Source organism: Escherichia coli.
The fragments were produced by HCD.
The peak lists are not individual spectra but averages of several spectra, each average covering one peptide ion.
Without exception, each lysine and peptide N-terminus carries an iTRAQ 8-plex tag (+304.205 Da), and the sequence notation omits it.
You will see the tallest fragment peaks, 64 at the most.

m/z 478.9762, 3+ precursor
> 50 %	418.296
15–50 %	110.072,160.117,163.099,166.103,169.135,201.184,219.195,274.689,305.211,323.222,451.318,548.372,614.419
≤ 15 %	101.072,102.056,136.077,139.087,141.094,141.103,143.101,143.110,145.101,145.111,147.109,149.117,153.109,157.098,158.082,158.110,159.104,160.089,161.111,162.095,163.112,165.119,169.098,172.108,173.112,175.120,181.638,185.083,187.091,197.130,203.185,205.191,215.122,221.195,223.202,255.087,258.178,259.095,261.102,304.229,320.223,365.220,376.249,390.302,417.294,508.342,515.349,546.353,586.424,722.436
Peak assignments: 451.32 y1+, 548.37 y2+, 274.69 y2++, 722.44 y4+, 418.30 b1+, 515.35 b2+, 614.42 b3+, 390.30 a1+, 586.42 a3+, 305.21 cleaved tag
Possible sequences:
* IPVVSSPK 99%
Mods: only the fixed ones
Chemical formula: C52[13C]14H115N15[15N]2O17
Share of listed intensity explained: 34%
Bonds covered: 6 of 7